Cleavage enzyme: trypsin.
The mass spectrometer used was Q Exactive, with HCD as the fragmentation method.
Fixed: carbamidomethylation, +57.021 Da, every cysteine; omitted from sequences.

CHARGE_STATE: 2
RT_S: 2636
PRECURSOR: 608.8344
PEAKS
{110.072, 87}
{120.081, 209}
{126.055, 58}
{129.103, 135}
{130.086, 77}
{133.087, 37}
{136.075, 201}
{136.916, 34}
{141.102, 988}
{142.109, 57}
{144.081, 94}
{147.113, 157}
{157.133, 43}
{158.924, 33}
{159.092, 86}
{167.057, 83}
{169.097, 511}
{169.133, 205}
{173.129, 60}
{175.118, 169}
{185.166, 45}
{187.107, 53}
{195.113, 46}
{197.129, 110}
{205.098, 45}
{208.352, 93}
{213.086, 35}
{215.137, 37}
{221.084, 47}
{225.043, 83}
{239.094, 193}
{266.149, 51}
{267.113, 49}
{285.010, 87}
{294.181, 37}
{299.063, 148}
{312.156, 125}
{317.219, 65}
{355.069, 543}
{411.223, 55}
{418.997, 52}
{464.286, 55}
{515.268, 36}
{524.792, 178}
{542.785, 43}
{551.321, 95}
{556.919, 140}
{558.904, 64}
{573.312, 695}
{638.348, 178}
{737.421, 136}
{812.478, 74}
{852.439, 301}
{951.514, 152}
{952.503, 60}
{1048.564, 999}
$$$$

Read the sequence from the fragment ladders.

The 2+ precursor at m/z 608.8344 corresponds to a neutral mass of 1215.654 Da.

Take water plus a proton (19.018) as the start and read the y series from the C-terminus:
y1 147.113: +128.095 = K
y3 317.219: +170.106 = tentatively A + V, or G + L/I, order unknown
y4 464.286: +147.067 = F
y5 551.321: +87.035 = S
y6 638.348: +87.027 = S
y7 737.421: +99.073 = V
y8 852.439: +115.018 = D
y9 951.514: +99.075 = V
y10 1048.564: +97.050 = P
The last y ion falls 168.10 short of MH+, which corresponds to tentatively A + P, order unknown

The b-ion series, read from the N-terminus, with a start of 1.007 (one proton):
b2 169.097: +168.090 = tentatively A + P, order unknown
b3 266.149: +97.052 = P

These steps get as far as {168.090}PVDVSSF{170.106}K, leaving the gaps open.

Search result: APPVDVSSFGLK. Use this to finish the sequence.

168.090 Da is AP, whose residues add up to 168.090.
170.106 Da is GL, whose residues add up to 170.106.
Whole peptide: calculated 1215.650 Da, measured 1215.654.

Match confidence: confident, 99%
Peak annotations: 120.081 = imm. F, 129.103 = y1-18, 130.086 = y1-17, 141.102 = a2, 147.113 = y1, 169.097 = b2, 169.133 = int(PV-28), 187.107 = int(VS), 195.113 = int(PP), 197.129 = int(PV), 205.098 = int(FG), 266.149 = b3, 294.181 = int(PPV), 312.156 = int(PVD), 317.219 = y3, 411.223 = int(PVDV), 464.286 = y4, 524.792 = y10(2+), 551.321 = y5, 573.312 = y11(2+), 638.348 = y6, 737.421 = y7, 852.439 = y8, 951.514 = y9, 1048.564 = y10